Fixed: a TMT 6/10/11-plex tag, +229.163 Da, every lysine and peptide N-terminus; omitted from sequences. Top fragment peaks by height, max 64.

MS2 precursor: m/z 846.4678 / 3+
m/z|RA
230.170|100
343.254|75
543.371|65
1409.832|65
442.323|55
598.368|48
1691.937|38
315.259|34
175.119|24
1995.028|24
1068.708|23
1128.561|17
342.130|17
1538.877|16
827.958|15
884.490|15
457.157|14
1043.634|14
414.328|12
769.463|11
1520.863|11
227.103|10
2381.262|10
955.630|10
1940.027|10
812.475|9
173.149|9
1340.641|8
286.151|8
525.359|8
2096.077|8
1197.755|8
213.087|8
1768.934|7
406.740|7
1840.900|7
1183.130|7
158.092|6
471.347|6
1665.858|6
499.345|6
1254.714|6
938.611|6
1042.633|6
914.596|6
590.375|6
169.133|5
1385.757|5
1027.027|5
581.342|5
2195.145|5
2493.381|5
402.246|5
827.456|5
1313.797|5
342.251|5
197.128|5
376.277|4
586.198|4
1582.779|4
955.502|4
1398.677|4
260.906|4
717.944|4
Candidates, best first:
1. LVTPEDDEPDELKPVVQR | 0.99
Molecular formula: C106[13C]8H187N25[15N]2O37 | Calculated monoisotopic mass: 2536.3790 Da | Intensity explained: 80% | Protein: Protein VAC14 homolog (VAC14, A0A8P0SP25) | Organism: Canis lupus | Neutral mass: 2536.382 Da
Matched peaks: intact tag at 230.17 | b1 at 343.25 | b3 at 543.37 | y10 at 1409.83 | b2 at 442.32 | y5 at 598.37 | a1 at 315.26 | y1 at 175.12 | y15 at 1995.03 | y7 at 1068.71 | b8 at 1128.56 | internal PED at 342.13 | y11 at 1538.88 | b6 at 884.49 | internal PEDD at 457.16 | a2 at 414.33 | b5 at 769.46 | y11-H2O at 1520.86 | internal PE at 227.10 | y6 at 955.63 | b13 at 1940.03 | internal PDELK at 812.48 | b10 at 1340.64 | y2-NH3 at 286.15 | b3-H2O at 525.36 | y16 at 2096.08 | y8 at 1197.76 | internal PD at 213.09 | y13 at 1768.93 | y1-NH3 at 158.09 | internal LK at 471.35 | y8-H2O(2+) at 590.38 | internal PV-CO at 169.13 | y5-NH3 at 581.34 | y17 at 2195.15 | y3 at 402.25 | y12(2+) at 827.46 | internal PV at 197.13 | internal PEDDE at 586.20 | b12 at 1582.78

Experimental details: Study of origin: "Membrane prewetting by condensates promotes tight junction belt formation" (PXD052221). Sample organism: Canis lupus familiaris. Recorded for this sample: strain: MDCK-II. The protease used was trypsin. Source instrument: Orbitrap Fusion Lumos.